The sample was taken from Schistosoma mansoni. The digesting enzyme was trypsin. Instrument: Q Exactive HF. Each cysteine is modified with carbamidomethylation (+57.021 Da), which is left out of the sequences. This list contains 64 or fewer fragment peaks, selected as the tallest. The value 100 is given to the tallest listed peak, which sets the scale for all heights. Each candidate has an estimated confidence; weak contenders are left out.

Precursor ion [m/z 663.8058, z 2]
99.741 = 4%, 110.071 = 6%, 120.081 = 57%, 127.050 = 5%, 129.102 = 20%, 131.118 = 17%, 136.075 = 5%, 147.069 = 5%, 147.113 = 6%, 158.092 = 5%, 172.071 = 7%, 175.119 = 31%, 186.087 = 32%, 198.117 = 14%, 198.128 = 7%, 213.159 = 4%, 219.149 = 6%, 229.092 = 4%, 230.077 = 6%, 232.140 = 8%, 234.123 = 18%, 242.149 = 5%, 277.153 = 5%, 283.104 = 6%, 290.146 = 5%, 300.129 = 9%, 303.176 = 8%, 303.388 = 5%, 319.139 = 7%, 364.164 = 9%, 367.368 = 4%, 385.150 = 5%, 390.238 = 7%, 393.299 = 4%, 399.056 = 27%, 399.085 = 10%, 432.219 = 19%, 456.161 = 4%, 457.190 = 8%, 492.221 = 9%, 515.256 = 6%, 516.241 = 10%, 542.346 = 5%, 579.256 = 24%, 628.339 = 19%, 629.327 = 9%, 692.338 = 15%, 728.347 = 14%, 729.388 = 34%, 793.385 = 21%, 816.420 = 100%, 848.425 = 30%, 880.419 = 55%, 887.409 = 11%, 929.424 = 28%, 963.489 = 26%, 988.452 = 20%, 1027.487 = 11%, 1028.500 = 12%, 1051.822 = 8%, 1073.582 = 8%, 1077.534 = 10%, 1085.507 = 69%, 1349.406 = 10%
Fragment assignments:
m/z 175.12: y1 +R
m/z 232.14: y2 +G
m/z 303.18: y3 +A
m/z 432.22: y4 +E
m/z 579.26: y5 +M[Oxidation]
m/z 692.34: y6 +L
m/z 793.39: y7 +T
m/z 880.42: y8 +S
m/z 1027.49: y9 +F
m/z 186.09: b2 +AN
m/z 300.13: b3 +N
m/z 515.26: y5-CH4SO
m/z 628.34: y6-CH4SO
m/z 729.39: y7-CH4SO
m/z 816.42: y8-CH4SO
m/z 963.49: y9-CH4SO
m/z 1077.53: y10-CH4SO
m/z 283.10: b3-NH3
m/z 158.09: a2
m/z 120.08: immonium F
ID: ANNFSTLM[Oxidation]EAGR
Certainty: high
Molecular formula: C54H87N17O20S | Theoretical neutral mass: 1325.6034 Da | Bond coverage: 10 of 11 | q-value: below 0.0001 | From protein: Prefoldin subunit 3 (G4VDV2) | Location: 33-44 | Species: Schistosoma mansoni | Measured neutral mass: 1325.597 Da | Order not fixed by the main ion series: A1-N2
Probable second peptide in the scan: LQPTEEIPEDR (2+), giving b2 242.15, y2 290.15, y4 516.24, y5 629.33, y7 887.41, y8 988.45, y9 1085.51